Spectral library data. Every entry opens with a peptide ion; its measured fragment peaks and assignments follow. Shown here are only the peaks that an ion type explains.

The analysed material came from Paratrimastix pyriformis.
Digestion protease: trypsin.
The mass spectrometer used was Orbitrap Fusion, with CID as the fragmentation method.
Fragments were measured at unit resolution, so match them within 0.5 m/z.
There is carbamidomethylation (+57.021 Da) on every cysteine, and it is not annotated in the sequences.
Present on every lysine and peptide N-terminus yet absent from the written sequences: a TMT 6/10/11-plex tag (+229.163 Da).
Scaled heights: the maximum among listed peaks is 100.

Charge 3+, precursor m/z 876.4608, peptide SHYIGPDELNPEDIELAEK
376.33: 16.8 y1; 505.26: 39.3 y2;
506.31: 8.5 y2 isotope; 564.98: 23.9 b8++;
576.31: 61.5 y3; 577.44: 16.9 y3 isotope;
617.30: 10.3 b3; 621.53: 23.3 b9++;
628.04: 10.8 y9-H2O++; 636.82: 17.2 y9++;
678.26: 35.0 b10++; 689.40: 37.9 y4;
690.53: 14.2 y4 isotope; 730.34: 20.1 b4;
731.37: 7.7 b4 isotope; 818.48: 36.3 y5;
849.30: 75.0 b13++; 905.26: 13.5 b14++;
931.58: 10.4 y6; 932.64: 6.7 y6 isotope;
961.42: 9.9 b15-NH3++ or b15-H2O++; 970.28: 100.0 b15++;
1026.95: 97.9 b16++; 1046.61: 7.9 y7;
1062.48: 71.2 b17++; 1126.90: 35.7 b18++;
1272.77: 29.5 y9; 1273.79: 20.2 y9 isotope;
1355.78: 21.6 b10; 1356.78: 20.1 b10 isotope
Estimated confidence: very high

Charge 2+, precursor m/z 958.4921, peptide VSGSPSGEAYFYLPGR
301.23: 8.1 a1; 312.19: 7.3 y3-NH3;
329.27: 29.7 y3 or b1; 416.32: 13.2 b2;
442.23: 7.6 y4; 473.16: 14.2 b3;
532.26: 13.7 a4; 542.17: 5.8 b4-H2O;
560.27: 33.7 b4; 605.27: 14.1 y5;
744.31: 8.8 b6; 752.26: 13.2 y6;
801.28: 4.4 b7; 902.43: 6.2 a8;
915.35: 11.5 y7; 930.50: 26.6 b8;
949.48: 39.7 parent-H2O++; 986.55: 34.3 y8;
1001.49: 18.1 b9; 1136.68: 4.3 a10;
1164.69: 18.4 b10; 1172.62: 11.3 y10;
1259.75: 9.5 y11; 1311.73: 18.8 b11;
1356.80: 74.3 y12; 1357.80: 15.7 y12 isotope;
1443.88: 12.4 y13; 1474.75: 25.0 b12;
1500.80: 20.3 y14; 1587.81: 100.0 y15;
1588.76: 15.4 y15 isotope
Estimated confidence: very high

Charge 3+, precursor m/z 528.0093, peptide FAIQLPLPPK
285.86: 100.0 y3++; 390.76: 39.0 y5++;
401.88: 21.5 b5++; 450.38: 55.5 b6++;
473.31: 13.1 y2; 506.78: 61.6 b7++;
570.32: 65.9 y3; 571.38: 9.4 y3 isotope;
689.40: 11.2 b4; 780.57: 12.1 y5;
802.41: 34.6 b5; 803.44: 11.4 b5 isotope;
1012.58: 24.5 b7; 1013.51: 7.3 b7 isotope
Estimated confidence: very high